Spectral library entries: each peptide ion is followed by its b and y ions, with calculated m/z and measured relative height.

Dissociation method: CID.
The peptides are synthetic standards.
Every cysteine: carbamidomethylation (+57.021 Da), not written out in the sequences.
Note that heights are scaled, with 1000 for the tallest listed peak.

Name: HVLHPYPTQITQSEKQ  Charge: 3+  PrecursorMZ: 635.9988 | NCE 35
| 237.135 | 60 | "b2"
| 244.142 | 10 | "b4(2+)"
| 275.171 | 60 | "y2"
| 292.669 | 50 | "b5(2+)"
| 350.219 | 50 | "b3"
| 360.680 | 790 | "y6(2+)"
| 374.200 | 430 | "b6(2+)"
| 404.214 | 20 | "y3"
| 422.727 | 30 | "b7(2+)"
| 473.251 | 70 | "b8(2+)"
| 481.251 | 30 | "y8(2+)"
| 487.278 | 450 | "b4"
| 491.246 | 110 | "y4"
| 537.280 | 350 | "b9(2+)"
| 580.301 | 1000 | "y10(2+)"
| 584.330 | 50 | "b5"
| 593.822 | 350 | "b10(2+)"
| 619.305 | 70 | "y5"
| 644.346 | 50 | "b11(2+)"
| 661.833 | 20 | "y11(2+)"
| 708.375 | 130 | "b12(2+)"
| 710.359 | 590 | "y12(2+)"
| 720.352 | 360 | "y6"
| 747.394 | 830 | "b6"
| 751.891 | 60 | "b13(2+)"
| 778.889 | 10 | "y13(2+)"
| 816.412 | 390 | "b14(2+)"
| 833.436 | 170 | "y7"
| 835.431 | 180 | "y14(2+)"
| 880.460 | 690 | "b15(2+)"
| 884.965 | 140 | "y15(2+)"
| 945.494 | 30 | "b8"
| 961.495 | 70 | "y8"
| 1062.543 | 50 | "y9"
| 1073.553 | 70 | "b9"
| 1159.595 | 510 | "y10"
| 1186.637 | 40 | "b10"
| 1419.711 | 30 | "y12"

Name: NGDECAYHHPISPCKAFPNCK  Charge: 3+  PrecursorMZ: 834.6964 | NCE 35
| 287.099 | 56 | "b3"
| 307.143 | 56 | "y2"
| 333.157 | 56 | "y5(2+)"
| 432.723 | 56 | "y7(2+)"
| 474.169 | 111 | "b8(2+)"
| 512.739 | 83 | "y8(2+)"
| 518.239 | 417 | "y4"
| 542.699 | 56 | "b9(2+)"
| 561.265 | 167 | "y9(2+)"
| 576.172 | 139 | "b5"
| 591.225 | 139 | "b10(2+)"
| 604.781 | 389 | "y10(2+)"
| 647.209 | 250 | "b6"
| 661.323 | 194 | "y11(2+)"
| 665.308 | 194 | "y5"
| 691.283 | 333 | "b12(2+)"
| 709.850 | 1000 | "y12(2+)"
| 736.345 | 306 | "y6"
| 739.810 | 694 | "b13(2+)"
| 778.379 | 667 | "y13(2+)"
| 810.272 | 194 | "b7"
| 819.825 | 250 | "b14(2+)"
| 846.909 | 111 | "y14(2+)"
| 864.440 | 111 | "y7"
| 883.872 | 111 | "b15(2+)"
| 919.391 | 111 | "b16(2+)"
| 928.440 | 278 | "y15(2+)"
| 947.331 | 194 | "b8"
| 963.959 | 306 | "y16(2+)"
| 992.925 | 139 | "b17(2+)"
| 1024.470 | 83 | "y8"
| 1041.451 | 83 | "b18(2+)"
| 1043.974 | 361 | "y17(2+)"
| 1084.390 | 472 | "b9"
| 1098.473 | 139 | "b19(2+)"
| 1108.495 | 278 | "y18(2+)"
| 1121.523 | 250 | "y9"
| 1166.009 | 167 | "y19(2+)"
| 1178.488 | 139 | "b20(2+)"
| 1181.443 | 56 | "b10"
| 1194.520 | 83 | "y20(2+)"
| 1208.555 | 222 | "y10"
| 1294.527 | 139 | "b11"
| 1381.559 | 111 | "b12"
| 1418.692 | 111 | "y12"

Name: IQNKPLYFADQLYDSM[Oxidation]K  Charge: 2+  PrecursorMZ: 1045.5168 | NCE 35
| 356.193 | 18 | "b3"
| 381.180 | 53 | "y3"
| 484.288 | 35 | "b4"
| 496.207 | 53 | "y4"
| 581.341 | 18 | "b5"
| 595.814 | 35 | "b10(2+)"
| 659.271 | 53 | "y5"
| 694.425 | 53 | "b6"
| 772.355 | 70 | "y6"
| 803.877 | 18 | "y13(2+)"
| 857.488 | 158 | "b7"
| 867.924 | 70 | "y14(2+)"
| 898.946 | 35 | "b15(2+)"
| 900.413 | 158 | "y7"
| 924.945 | 211 | "y15(2+)"
| 972.464 | 35 | "b16(2+)"
| 1004.556 | 246 | "b8"
| 1015.440 | 123 | "y8"
| 1075.594 | 88 | "b9"
| 1086.477 | 140 | "y9"
| 1190.620 | 316 | "b10"
| 1233.546 | 263 | "y10"
| 1318.679 | 53 | "b11"
| 1396.609 | 158 | "y11"
| 1431.763 | 105 | "b12"
| 1509.693 | 18 | "y12"
| 1594.826 | 105 | "b13"
| 1606.746 | 1000 | "y13"
| 1709.853 | 263 | "b14"
| 1734.841 | 35 | "y14"
| 1796.885 | 18 | "b15"
| 1848.884 | 35 | "y15"

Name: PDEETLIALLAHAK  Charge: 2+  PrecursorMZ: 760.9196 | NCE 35
| 342.130 | 139 | "b3"
| 355.209 | 111 | "y3"
| 418.771 | 14 | "y8(2+)"
| 426.246 | 222 | "y4"
| 471.172 | 222 | "b4"
| 475.313 | 14 | "y9(2+)"
| 525.837 | 69 | "y10(2+)"
| 539.330 | 264 | "y5"
| 572.220 | 111 | "b5"
| 590.358 | 14 | "y11(2+)"
| 652.414 | 417 | "y6"
| 654.880 | 153 | "y12(2+)"
| 685.304 | 333 | "b6"
| 687.867 | 97 | "b13(2+)"
| 712.393 | 97 | "y13(2+)"
| 723.451 | 1000 | "y7"
| 798.388 | 181 | "b7"
| 836.535 | 736 | "y8"
| 869.425 | 167 | "b8"
| 949.619 | 306 | "y9"
| 982.509 | 167 | "b9"
| 1050.667 | 278 | "y10"
| 1095.593 | 125 | "b10"
| 1166.630 | 83 | "b11"
| 1179.710 | 83 | "y11"
| 1303.689 | 97 | "b12"
| 1308.752 | 69 | "y12"
| 1374.726 | 83 | "b13"

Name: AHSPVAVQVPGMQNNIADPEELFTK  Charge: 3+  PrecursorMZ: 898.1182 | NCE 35
| 296.135 | 10 | "b3"
| 395.229 | 60 | "y3"
| 395.714 | 20 | "b8(2+)"
| 445.248 | 30 | "b9(2+)"
| 492.257 | 30 | "b5"
| 493.775 | 20 | "b10(2+)"
| 508.313 | 70 | "y4"
| 563.294 | 50 | "b6"
| 581.803 | 20 | "y10(2+)"
| 637.356 | 50 | "y5"
| 638.825 | 30 | "y11(2+)"
| 651.835 | 20 | "b13(2+)"
| 662.362 | 140 | "b7"
| 695.846 | 20 | "y12(2+)"
| 708.856 | 70 | "b14(2+)"
| 759.875 | 40 | "y13(2+)"
| 766.398 | 180 | "y6"
| 790.421 | 230 | "b8"
| 822.420 | 820 | "b16(2+)"
| 825.396 | 40 | "y14(2+)"
| 853.906 | 50 | "y15(2+)"
| 857.938 | 340 | "b17(2+)"
| 863.451 | 650 | "y7"
| 889.489 | 1000 | "b9"
| 915.452 | 90 | "b18(2+)"
| 951.967 | 250 | "y17(2+)"
| 978.478 | 330 | "y8"
| 986.542 | 10 | "b10"
| 1015.996 | 220 | "y18(2+)"
| 1028.500 | 30 | "b20(2+)"
| 1043.563 | 20 | "b11"
| 1049.515 | 920 | "y9"
| 1065.530 | 30 | "y19(2+)"
| 1093.021 | 40 | "b21(2+)"
| 1101.049 | 30 | "y20(2+)"
| 1149.563 | 90 | "b22(2+)"
| 1150.583 | 60 | "y21(2+)"
| 1162.599 | 160 | "y10"
| 1174.604 | 50 | "b12"
| 1199.110 | 20 | "y22(2+)"
| 1223.097 | 100 | "b23(2+)"
| 1242.626 | 20 | "y23(2+)"
| 1273.621 | 50 | "b24(2+)"
| 1276.642 | 60 | "y11"
| 1302.662 | 30 | "b13"
| 1390.685 | 80 | "y12"
| 1518.743 | 20 | "y13"
| 1803.858 | 50 | "y16"

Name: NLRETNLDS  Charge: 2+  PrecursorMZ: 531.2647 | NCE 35
| 221.077 | 80 | "y2"
| 228.134 | 40 | "b2"
| 334.161 | 30 | "y3"
| 364.688 | 40 | "b6(2+)"
| 384.235 | 50 | "b3"
| 421.230 | 80 | "b7(2+)"
| 448.204 | 40 | "y4"
| 474.243 | 70 | "y8(2+)"
| 478.743 | 1000 | "b8(2+)"
| 513.278 | 200 | "b4"
| 549.251 | 20 | "y5"
| 614.326 | 100 | "b5"
| 678.294 | 40 | "y6"
| 728.369 | 140 | "b6"
| 834.395 | 60 | "y7"
| 841.453 | 280 | "b7"
| 956.480 | 30 | "b8"

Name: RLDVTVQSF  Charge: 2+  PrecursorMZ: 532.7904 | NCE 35
| 166.086 | 173 | "y1"
| 242.648 | 13 | "b4(2+)"
| 253.118 | 533 | "y2"
| 342.706 | 27 | "b6(2+)"
| 381.177 | 373 | "y3"
| 385.219 | 53 | "b3"
| 406.735 | 80 | "b7(2+)"
| 450.251 | 693 | "b8(2+)"
| 480.245 | 93 | "y4"
| 484.288 | 373 | "b4"
| 581.293 | 200 | "y5"
| 585.336 | 120 | "b5"
| 680.361 | 27 | "y6"
| 684.404 | 667 | "b6"
| 812.462 | 1000 | "b7"
| 899.495 | 360 | "b8"

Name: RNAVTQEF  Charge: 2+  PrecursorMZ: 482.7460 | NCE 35
| 166.086 | 370 | "y1"
| 271.151 | 20 | "b2"
| 295.129 | 180 | "y2"
| 335.685 | 20 | "b6(2+)"
| 342.188 | 60 | "b3"
| 400.206 | 1000 | "b7(2+)"
| 423.187 | 110 | "y3"
| 441.257 | 630 | "b4"
| 524.235 | 400 | "y4"
| 542.305 | 220 | "b5"
| 623.304 | 30 | "y5"
| 670.363 | 580 | "b6"
| 694.341 | 20 | "y6"
| 799.406 | 800 | "b7"
| 808.384 | 10 | "y7"

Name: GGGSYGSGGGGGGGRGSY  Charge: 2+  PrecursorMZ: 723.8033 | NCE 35
| 259.104 | 20 | "b4"
| 269.113 | 10 | "y2"
| 326.135 | 20 | "y3"
| 422.167 | 80 | "b5"
| 479.188 | 40 | "b6"
| 482.236 | 60 | "y4"
| 484.713 | 20 | "y12(2+)"
| 513.223 | 50 | "y13(2+)"
| 539.257 | 150 | "y5"
| 561.240 | 90 | "b15(2+)"
| 566.221 | 70 | "b7"
| 589.750 | 70 | "b16(2+)"
| 594.755 | 300 | "y14(2+)"
| 596.279 | 200 | "y6"
| 623.242 | 60 | "b8"
| 633.266 | 460 | "b17(2+)"
| 638.271 | 110 | "y15(2+)"
| 653.300 | 230 | "y7"
| 666.782 | 140 | "y16(2+)"
| 680.263 | 30 | "b9"
| 695.293 | 30 | "y17(2+)"
| 710.322 | 190 | "y8"
| 737.285 | 20 | "b10"
| 767.343 | 360 | "y9"
| 794.306 | 30 | "b11"
| 824.365 | 430 | "y10"
| 851.328 | 30 | "b12"
| 881.386 | 1000 | "y11"
| 908.349 | 30 | "b13"
| 965.371 | 10 | "b14"
| 968.418 | 710 | "y12"
| 1025.439 | 910 | "y13"
| 1121.472 | 120 | "b15"
| 1178.493 | 30 | "b16"
| 1188.503 | 140 | "y14"

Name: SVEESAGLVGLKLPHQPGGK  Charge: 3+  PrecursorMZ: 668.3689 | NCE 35
| 316.150 | 10 | "b3"
| 358.208 | 30 | "y4"
| 360.693 | 20 | "y7(2+)"
| 417.235 | 30 | "y8(2+)"
| 445.193 | 20 | "b4"
| 481.283 | 20 | "y9(2+)"
| 537.825 | 20 | "y10(2+)"
| 566.335 | 60 | "y11(2+)"
| 585.822 | 20 | "b12(2+)"
| 603.262 | 30 | "b6"
| 615.870 | 40 | "y12(2+)"
| 623.326 | 20 | "y6"
| 642.364 | 50 | "b13(2+)"
| 660.284 | 110 | "b7"
| 700.922 | 80 | "y14(2+)"
| 720.379 | 60 | "y7"
| 736.441 | 70 | "y15(2+)"
| 759.420 | 20 | "b15(2+)"
| 773.368 | 20 | "b8"
| 779.957 | 180 | "y16(2+)"
| 823.449 | 30 | "b16(2+)"
| 833.463 | 20 | "y8"
| 844.478 | 200 | "y17(2+)"
| 872.436 | 50 | "b9"
| 900.486 | 80 | "b18(2+)"
| 908.999 | 1000 | "y18(2+)"
| 928.997 | 10 | "b19(2+)"